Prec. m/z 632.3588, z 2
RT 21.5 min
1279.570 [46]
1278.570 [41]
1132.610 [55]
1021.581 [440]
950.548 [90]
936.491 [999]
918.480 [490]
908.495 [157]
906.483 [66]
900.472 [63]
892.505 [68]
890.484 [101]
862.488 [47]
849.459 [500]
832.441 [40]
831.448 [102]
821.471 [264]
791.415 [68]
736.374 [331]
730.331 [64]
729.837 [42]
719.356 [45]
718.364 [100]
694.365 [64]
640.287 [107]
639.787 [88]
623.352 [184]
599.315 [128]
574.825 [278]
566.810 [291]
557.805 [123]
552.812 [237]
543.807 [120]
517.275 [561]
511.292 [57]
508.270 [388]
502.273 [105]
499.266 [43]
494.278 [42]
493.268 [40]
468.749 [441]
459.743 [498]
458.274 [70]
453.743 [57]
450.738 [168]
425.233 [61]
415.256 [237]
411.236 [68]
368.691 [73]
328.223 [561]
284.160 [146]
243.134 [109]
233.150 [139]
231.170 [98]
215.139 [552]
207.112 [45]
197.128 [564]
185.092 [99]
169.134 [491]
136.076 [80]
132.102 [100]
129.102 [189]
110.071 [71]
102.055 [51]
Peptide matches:
* EIAERHISPVI - 99%
Monoisotopic mass: 1262.6983 Da; Precursor mass error: +3.8 ppm; Intensity explained: 76%; Bond coverage: 8 of 10; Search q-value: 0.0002; Neutral mass: 1262.703 Da; Order not shown by the fragments: E1-I2, E4-R5
Fragment matches: y1 at 132.102, y2 at 231.170, y3 at 328.223, y4 at 415.256, y8 at 950.548, y9 at 1021.581, y9^2 at 511.292, b2 at 243.134, b5 at 599.315, b6 at 736.374, b6^2 at 368.691, b7 at 849.459, b7^2 at 425.233, b8 at 936.491, b8^2 at 468.749, b9^2 at 517.275, b10 at 1132.610, b10^2 at 566.810, b6-H2O at 718.364, b7-H2O at 831.448, b8-H2O at 918.480, b8-H2O^2 at 459.743, b9-H2O^2 at 508.270, b10-H2O^2 at 557.805, a1 at 102.055, a2 at 215.139, a8 at 908.495, parent-H2O^2 at 623.352, PV-CO internal at 169.134, SP internal at 185.092, PV internal at 197.128, SPV internal at 284.160, imm H at 110.071

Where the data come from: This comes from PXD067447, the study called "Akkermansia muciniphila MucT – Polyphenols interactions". The origin of the sample is Akkermansia muciniphila ATCC BAA-835. The sample: strain: MucT (ATCC BAA-835); material: cells; medium: basal medium; treatment: vehicle control; time: 12 h. The proteins had been digested by trypsin. The fragmentation method was HCD, and the measurements were made on Orbitrap Exploris 480.